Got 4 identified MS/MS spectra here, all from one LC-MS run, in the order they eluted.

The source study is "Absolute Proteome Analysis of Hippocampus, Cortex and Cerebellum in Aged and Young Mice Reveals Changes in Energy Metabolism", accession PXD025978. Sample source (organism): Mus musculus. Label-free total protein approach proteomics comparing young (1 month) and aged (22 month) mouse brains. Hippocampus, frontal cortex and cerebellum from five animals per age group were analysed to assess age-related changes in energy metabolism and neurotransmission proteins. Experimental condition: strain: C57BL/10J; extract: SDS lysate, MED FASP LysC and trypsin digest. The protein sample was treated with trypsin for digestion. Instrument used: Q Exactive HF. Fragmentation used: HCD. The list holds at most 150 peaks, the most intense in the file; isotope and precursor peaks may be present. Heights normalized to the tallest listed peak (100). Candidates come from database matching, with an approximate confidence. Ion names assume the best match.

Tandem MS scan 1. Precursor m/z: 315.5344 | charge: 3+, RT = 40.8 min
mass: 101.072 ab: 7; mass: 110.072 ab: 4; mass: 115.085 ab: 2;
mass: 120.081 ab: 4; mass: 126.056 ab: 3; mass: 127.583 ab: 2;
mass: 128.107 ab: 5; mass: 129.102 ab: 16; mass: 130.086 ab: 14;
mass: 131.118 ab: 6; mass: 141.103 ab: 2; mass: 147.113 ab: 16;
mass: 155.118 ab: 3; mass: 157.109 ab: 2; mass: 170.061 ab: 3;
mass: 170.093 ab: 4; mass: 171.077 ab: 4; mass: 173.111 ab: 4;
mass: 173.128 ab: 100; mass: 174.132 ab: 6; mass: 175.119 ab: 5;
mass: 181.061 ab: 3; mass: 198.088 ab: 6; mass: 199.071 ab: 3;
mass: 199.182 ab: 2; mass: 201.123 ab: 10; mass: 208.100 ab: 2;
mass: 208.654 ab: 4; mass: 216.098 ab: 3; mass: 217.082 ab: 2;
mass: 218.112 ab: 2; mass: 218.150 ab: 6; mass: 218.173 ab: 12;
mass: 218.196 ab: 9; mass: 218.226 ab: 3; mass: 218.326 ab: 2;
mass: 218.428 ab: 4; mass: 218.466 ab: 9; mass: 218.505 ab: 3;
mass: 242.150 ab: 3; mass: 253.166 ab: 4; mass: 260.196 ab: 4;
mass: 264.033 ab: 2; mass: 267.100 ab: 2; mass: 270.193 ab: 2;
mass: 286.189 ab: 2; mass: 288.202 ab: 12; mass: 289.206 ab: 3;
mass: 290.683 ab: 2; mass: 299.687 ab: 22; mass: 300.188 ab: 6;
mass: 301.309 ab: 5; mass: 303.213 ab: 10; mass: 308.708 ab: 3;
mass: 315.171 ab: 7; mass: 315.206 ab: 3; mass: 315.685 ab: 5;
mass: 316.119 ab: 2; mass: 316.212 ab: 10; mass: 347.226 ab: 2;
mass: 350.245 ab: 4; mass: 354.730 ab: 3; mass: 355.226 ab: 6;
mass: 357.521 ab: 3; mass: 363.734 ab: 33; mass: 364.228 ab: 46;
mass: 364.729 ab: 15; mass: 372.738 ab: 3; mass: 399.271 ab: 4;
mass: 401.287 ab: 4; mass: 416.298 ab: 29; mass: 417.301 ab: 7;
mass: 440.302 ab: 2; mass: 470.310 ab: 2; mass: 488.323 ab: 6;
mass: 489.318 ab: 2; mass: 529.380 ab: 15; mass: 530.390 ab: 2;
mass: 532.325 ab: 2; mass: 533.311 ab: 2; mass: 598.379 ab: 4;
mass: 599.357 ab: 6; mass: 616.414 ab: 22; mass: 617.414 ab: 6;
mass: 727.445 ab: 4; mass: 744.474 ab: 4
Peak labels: 101.072 is imm. Q, 129.102 is y1-H2O, 130.086 is y1-NH3, 147.113 is y1, 173.128 is a2, 174.132 is a2 iso1, 198.088 is internal QS-H2O, 201.123 is b2, 208.654 is y3^2, 216.098 is internal QS, 242.150 is internal LQ, 270.193 is internal LR, 286.189 is y2-NH3, 303.213 is y2, 308.708 is y5^2, 363.734 is y6-H2O^2, 364.228 is y6-NH3^2, 364.729 is y6-NH3^2 iso1, 372.738 is y6^2, 399.271 is y3-NH3, 416.298 is y3, 417.301 is y3 iso1, 470.310 is internal SILR, 529.380 is y4, 616.414 is y5, 617.414 is y5 iso1, 727.445 is y6-NH3, 744.474 is y6
Leading candidate: SLQSILRK (prob. 0.99)
Source protein: Neuroendocrine convertase 2 (Pcsk2, P21661) | Neutral mass: 943.581 Da | Order not shown by the fragments: S1-L2

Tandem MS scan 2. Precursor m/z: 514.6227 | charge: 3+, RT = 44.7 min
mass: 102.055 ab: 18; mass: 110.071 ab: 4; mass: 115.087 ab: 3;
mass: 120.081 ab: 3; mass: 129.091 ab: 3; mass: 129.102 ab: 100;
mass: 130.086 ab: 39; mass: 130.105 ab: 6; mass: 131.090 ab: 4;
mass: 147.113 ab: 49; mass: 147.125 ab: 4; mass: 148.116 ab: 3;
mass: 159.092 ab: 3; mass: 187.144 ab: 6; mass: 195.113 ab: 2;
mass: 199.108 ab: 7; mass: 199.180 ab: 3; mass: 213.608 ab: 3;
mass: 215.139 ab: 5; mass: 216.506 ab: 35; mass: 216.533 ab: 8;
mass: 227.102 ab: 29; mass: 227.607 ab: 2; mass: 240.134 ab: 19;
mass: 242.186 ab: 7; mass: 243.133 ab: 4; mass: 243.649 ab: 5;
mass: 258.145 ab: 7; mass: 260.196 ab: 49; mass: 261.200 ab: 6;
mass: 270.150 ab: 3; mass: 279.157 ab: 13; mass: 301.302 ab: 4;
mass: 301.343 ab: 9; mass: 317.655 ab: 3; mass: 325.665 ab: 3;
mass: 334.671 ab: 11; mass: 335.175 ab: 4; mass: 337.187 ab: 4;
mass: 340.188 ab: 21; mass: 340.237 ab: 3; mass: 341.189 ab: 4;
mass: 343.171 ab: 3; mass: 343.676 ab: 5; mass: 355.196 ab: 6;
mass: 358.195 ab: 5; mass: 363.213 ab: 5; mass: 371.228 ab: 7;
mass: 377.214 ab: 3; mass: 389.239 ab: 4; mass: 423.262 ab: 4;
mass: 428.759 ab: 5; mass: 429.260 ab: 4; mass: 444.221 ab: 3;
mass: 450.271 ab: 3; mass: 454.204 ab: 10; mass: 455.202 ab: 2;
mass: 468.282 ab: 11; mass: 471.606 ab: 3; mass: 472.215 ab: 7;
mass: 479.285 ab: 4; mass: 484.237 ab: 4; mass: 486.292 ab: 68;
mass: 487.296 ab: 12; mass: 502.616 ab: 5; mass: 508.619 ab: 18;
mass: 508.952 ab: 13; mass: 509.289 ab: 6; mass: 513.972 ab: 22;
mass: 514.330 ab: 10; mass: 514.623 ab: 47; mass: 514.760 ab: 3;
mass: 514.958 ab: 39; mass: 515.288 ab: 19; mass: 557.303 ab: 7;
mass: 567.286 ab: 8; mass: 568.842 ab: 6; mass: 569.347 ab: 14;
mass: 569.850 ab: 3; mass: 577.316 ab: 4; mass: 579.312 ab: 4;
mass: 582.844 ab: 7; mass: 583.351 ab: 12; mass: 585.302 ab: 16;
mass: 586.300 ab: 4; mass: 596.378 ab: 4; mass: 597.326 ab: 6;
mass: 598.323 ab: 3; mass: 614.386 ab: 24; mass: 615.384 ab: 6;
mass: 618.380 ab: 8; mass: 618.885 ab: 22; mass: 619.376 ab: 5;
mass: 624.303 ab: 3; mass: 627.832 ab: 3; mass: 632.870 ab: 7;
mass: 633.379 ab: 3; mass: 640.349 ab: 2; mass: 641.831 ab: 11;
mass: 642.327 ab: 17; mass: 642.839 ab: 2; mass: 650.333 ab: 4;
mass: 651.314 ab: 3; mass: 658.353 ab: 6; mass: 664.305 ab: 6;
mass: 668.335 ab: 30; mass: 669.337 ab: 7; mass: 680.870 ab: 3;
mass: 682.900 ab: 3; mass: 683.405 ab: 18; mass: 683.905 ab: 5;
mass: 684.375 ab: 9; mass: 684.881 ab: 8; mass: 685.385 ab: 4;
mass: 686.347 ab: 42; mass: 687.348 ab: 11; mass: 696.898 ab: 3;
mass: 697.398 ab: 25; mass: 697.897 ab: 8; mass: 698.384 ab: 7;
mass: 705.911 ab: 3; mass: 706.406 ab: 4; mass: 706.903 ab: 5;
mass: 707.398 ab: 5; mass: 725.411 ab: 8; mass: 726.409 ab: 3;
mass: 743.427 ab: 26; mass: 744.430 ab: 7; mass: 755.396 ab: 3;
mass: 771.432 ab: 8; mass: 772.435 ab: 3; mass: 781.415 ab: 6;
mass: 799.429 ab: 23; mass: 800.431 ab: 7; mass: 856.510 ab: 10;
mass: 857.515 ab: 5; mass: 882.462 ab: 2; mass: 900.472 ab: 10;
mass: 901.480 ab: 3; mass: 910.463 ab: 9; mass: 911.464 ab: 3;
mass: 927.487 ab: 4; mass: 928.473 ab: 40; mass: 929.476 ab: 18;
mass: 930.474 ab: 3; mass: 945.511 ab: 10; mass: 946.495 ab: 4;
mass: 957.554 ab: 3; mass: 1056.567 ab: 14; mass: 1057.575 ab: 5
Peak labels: 102.055 is a1, 129.102 is y1-H2O, 130.086 is y1-NH3, 130.105 is y1-H2O iso1, 131.090 is y1-NH3 iso1, 147.113 is y1, 148.116 is y1 iso1, 187.144 is internal LT-CO, 199.108 is internal PE-CO, 215.139 is internal LT, 227.102 is internal PE, 227.607 is b4-H2O^2, 240.134 is internal EK-H2O, 242.186 is y2-H2O, 243.133 is internal EL, 243.649 is y4^2, 258.145 is internal EK, 260.196 is y2, 261.200 is y2 iso1, 334.671 is b6-H2O^2, 335.175 is b6-H2O^2 iso1, 337.187 is internal EKP-H2O, 340.188 is internal PEL, 341.189 is internal PEL iso1, 343.171 is b3, 343.676 is b6^2, 355.196 is internal EKP, 363.213 is y6-H2O^2, 371.228 is y3-H2O, 389.239 is y3, 428.759 is y7^2, 429.260 is y7^2 iso1, 444.221 is a4, 454.204 is b4-H2O, 468.282 is y4-H2O, 471.606 is y12^3, 472.215 is b4, 479.285 is y8^2, 484.237 is internal EKPE, 486.292 is y4, 487.296 is y4 iso1, 508.619 is precursor-H2O^3, 508.952 is precursor-H2O^3 iso1, 509.289 is precursor-H2O^3 iso2, 514.623 is precursor^3, 514.958 is precursor^3 iso1, 515.288 is precursor^3 iso2, 557.303 is a5, 567.286 is b5-H2O, 577.316 is b10^2, 585.302 is b5, 586.300 is b5 iso1, 596.378 is y5-H2O, 614.386 is y5, 641.831 is b11^2, 642.327 is b11^2 iso1, 658.353 is a6, 668.335 is b6-H2O, 669.337 is b6-H2O iso1, 686.347 is b6, 687.348 is b6 iso1, 698.384 is b12^2, 706.903 is y12^2, 725.411 is y6-H2O, 726.409 is y6-H2O iso1, 743.427 is y6, 744.430 is y6 iso1, 771.432 is precursor^2, 781.415 is b7-H2O, 799.429 is b7, 800.431 is b7 iso1, 856.510 is y7, 857.515 is y7 iso1, 900.472 is a8, 901.480 is a8 iso1, 910.463 is b8-H2O, 911.464 is b8-H2O iso1, 928.473 is b8, 929.476 is b8 iso1, 930.474 is b8 iso2, 957.554 is y8, 1056.567 is b9, 1057.575 is b9 iso1
Leading candidate: EGRELTLEKPELK (prob. 0.99)
Source protein: Spectrin beta chain (Sptbn2, Q68FG2) | Neutral mass: 1540.846 Da | Order not shown by the fragments: G2-R3

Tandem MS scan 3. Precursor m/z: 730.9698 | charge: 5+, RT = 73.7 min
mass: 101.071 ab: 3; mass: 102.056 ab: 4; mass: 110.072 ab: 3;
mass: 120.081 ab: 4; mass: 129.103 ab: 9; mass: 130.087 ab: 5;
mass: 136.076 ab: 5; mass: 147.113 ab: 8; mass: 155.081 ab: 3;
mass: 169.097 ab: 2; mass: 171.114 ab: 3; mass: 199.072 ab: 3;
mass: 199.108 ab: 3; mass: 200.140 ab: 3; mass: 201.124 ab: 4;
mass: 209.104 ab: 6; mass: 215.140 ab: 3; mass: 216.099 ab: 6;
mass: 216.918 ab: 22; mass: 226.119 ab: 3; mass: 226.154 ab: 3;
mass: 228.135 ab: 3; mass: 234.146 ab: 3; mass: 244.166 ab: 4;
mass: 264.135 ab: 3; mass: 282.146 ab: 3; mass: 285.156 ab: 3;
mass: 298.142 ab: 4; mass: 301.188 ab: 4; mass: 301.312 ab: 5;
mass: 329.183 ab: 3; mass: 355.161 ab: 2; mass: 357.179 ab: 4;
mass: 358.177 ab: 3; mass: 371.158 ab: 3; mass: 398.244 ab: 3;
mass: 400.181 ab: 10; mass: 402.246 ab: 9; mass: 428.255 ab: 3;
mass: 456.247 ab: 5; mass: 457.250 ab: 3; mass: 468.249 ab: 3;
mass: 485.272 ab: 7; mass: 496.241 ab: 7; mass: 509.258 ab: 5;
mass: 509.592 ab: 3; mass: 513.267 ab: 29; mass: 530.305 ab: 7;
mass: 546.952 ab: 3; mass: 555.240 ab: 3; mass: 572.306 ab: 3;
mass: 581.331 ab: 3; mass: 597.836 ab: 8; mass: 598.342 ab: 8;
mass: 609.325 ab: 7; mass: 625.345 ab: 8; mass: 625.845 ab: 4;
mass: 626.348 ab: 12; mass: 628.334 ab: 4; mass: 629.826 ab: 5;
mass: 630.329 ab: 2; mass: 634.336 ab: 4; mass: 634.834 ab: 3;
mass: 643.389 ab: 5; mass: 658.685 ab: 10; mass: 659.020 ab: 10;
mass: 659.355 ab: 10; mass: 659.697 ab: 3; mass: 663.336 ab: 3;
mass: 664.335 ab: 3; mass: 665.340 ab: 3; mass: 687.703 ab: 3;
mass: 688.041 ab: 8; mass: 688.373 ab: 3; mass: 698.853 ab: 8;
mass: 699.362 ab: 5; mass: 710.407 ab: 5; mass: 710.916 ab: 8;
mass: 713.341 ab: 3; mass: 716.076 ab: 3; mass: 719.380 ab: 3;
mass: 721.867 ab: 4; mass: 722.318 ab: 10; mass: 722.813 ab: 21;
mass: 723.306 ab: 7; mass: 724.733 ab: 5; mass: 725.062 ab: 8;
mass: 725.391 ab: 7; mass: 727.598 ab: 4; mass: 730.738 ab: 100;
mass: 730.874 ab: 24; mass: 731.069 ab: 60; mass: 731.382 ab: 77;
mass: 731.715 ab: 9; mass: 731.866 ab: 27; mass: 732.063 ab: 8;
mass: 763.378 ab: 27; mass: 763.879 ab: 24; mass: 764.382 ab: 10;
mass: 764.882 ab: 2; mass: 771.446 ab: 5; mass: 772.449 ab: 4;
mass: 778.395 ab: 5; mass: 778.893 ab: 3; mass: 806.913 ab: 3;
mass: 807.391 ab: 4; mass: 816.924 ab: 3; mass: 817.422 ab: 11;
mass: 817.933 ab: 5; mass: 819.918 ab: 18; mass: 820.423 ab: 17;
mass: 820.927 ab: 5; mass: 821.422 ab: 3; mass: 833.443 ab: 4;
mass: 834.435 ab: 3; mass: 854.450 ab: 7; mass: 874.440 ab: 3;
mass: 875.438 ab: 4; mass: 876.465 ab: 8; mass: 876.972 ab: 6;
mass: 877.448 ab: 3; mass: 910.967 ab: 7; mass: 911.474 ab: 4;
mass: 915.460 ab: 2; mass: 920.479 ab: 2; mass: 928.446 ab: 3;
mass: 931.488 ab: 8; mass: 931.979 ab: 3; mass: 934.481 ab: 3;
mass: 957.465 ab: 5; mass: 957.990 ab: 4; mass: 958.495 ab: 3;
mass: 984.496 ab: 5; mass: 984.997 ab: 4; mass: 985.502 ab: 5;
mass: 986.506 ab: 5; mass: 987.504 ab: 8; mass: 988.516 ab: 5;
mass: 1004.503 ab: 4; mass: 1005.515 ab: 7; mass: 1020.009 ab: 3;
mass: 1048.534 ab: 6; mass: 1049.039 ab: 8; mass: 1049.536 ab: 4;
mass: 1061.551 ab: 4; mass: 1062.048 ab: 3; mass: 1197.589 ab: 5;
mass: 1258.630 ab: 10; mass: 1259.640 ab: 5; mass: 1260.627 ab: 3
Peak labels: 101.071 is imm. Q, 102.056 is imm. E, 110.072 is imm. H, 136.076 is imm. Y, 216.099 is internal SGA, 226.119 is internal AGP, 228.135 is internal GGL, 298.142 is internal PAE, 329.183 is internal SGAL, 355.161 is internal EAGP, 402.246 is y4, 496.241 is internal PAEPT, 509.258 is b13^3, 509.592 is b13^3 iso1, 530.305 is y5, 546.952 is b14^3, 629.826 is y13^2, 630.329 is y13^2 iso1, 634.336 is b11^2, 634.834 is b11^2 iso1, 643.389 is y6, 698.853 is b12^2, 763.378 is b13^2, 763.879 is b13^2 iso1, 764.382 is b13^2 iso2, 764.882 is b13^2 iso3, 771.446 is y8, 772.449 is y8 iso1, 778.395 is y16^2, 778.893 is y16^2 iso1, 806.913 is y17^2, 819.918 is b14^2, 820.423 is b14^2 iso1, 820.927 is b14^2 iso2, 821.422 is b14^2 iso3, 876.465 is b15^2, 876.972 is b15^2 iso1, 910.967 is b16-H2O^2, 911.474 is b16-H2O^2 iso1, 984.496 is b17^2, 984.997 is b17^2 iso1, 985.502 is b17^2 iso2, 1020.009 is b18^2, 1048.534 is b19^2, 1049.039 is b19^2 iso1, 1049.536 is b19^2 iso2, 1258.630 is y13, 1259.640 is y13 iso1
Leading candidate: RRLPHNATTGYEELLSEAGPAEPTDSSGALQGGLR (prob. 0.90)
Source protein: Protein bassoon (Bsn, O88737) | Neutral mass: 3649.813 Da | Order not shown by the fragments: R1-Y11, S16-E17, P20-E22, P23-S27, G28-A29, G32-R35

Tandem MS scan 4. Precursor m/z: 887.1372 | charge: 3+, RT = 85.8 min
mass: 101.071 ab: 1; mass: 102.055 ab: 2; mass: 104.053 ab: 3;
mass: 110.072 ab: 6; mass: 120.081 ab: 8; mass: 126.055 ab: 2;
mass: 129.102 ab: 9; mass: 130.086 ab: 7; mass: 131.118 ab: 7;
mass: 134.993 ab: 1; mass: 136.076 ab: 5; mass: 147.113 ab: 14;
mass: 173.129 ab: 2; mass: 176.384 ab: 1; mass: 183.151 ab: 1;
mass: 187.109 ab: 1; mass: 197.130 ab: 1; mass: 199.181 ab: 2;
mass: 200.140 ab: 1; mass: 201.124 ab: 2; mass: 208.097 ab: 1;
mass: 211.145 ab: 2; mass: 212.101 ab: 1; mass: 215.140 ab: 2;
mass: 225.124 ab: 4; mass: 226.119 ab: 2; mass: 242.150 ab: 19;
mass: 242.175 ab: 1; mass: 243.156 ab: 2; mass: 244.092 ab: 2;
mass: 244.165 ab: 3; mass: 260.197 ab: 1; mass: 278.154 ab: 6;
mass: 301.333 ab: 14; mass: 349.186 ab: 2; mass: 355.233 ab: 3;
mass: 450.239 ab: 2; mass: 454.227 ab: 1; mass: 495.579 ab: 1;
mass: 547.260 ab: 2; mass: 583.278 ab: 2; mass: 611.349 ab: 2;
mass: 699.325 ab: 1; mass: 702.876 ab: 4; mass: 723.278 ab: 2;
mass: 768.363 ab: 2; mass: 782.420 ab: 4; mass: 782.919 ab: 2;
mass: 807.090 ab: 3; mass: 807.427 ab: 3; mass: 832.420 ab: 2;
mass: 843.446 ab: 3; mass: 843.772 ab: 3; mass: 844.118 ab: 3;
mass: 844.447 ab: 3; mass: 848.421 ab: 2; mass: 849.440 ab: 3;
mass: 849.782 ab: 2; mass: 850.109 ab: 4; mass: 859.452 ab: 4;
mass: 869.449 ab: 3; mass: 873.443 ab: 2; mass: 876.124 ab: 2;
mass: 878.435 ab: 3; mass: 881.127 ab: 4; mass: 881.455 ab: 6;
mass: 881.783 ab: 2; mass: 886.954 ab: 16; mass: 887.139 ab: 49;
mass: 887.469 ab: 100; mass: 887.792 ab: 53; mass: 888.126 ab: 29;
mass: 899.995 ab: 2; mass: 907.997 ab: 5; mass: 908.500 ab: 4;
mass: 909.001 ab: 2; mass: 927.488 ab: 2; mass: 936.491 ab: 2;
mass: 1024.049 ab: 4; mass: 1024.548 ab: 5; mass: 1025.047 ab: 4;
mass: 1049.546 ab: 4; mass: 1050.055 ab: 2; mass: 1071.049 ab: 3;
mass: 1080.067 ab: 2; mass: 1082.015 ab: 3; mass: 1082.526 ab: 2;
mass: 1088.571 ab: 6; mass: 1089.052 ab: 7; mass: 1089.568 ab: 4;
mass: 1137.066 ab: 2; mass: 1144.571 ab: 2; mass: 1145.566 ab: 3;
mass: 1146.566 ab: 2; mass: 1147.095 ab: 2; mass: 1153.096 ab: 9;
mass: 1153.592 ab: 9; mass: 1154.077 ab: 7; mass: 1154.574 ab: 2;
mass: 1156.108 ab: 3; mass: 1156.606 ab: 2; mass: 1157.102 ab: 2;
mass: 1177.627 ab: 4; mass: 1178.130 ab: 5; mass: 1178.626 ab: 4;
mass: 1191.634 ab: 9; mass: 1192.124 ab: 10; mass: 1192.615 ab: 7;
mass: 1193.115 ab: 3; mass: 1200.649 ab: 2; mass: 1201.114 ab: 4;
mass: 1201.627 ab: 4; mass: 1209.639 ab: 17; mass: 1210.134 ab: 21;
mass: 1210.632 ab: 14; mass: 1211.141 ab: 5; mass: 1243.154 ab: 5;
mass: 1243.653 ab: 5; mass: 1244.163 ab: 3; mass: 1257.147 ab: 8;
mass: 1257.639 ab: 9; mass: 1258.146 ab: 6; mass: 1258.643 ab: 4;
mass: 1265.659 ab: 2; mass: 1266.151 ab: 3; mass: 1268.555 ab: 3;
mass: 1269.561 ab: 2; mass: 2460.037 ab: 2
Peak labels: 101.071 is imm. Q, 102.055 is imm. E, 104.053 is imm. M, 129.102 is y1-H2O, 130.086 is y1-NH3, 136.076 is imm. Y, 147.113 is y1, 197.130 is internal VP, 215.140 is internal IT, 225.124 is b2-NH3, 242.150 is b2, 243.156 is b2 iso1, 278.154 is y2, 349.186 is y3, 355.233 is b3, 450.239 is y4, 849.440 is y22^3, 849.782 is y22^3 iso1, 850.109 is y22^3 iso2, 881.127 is precursor-H2O^3, 881.455 is precursor-NH3^3, 881.783 is precursor-NH3^3 iso1, 887.139 is precursor^3, 887.469 is precursor^3 iso1, 907.997 is y16^2, 908.500 is y16^2 iso1, 909.001 is y16^2 iso2, 927.488 is b16-NH3^2, 1024.049 is y18^2, 1024.548 is y18^2 iso1, 1025.047 is y18^2 iso2, 1080.067 is y19-NH3^2, 1088.571 is y19^2, 1144.571 is y20-NH3^2, 1147.095 is b20-H2O^2, 1153.096 is y20^2, 1153.592 is y20^2 iso1, 1156.108 is b20^2, 1156.606 is b20^2 iso1, 1157.102 is b20^2 iso2, 1191.634 is b21^2, 1201.114 is y21-NH3^2, 1209.639 is y21^2, 1210.134 is y21^2 iso1, 1210.632 is y21^2 iso2, 1211.141 is y21^2 iso3, 1257.147 is b22^2, 1257.639 is b22^2 iso1, 1258.146 is b22^2 iso2, 1258.643 is b22^2 iso3
Leading candidate: LQLEETMPSPYGRRIVPEITAMK (prob. 0.90)
Source protein: DNA topoisomerase 2-beta (Top2b, Q64511) | Neutral mass: 2658.390 Da | Order not shown by the fragments: T6-M7, P8-I19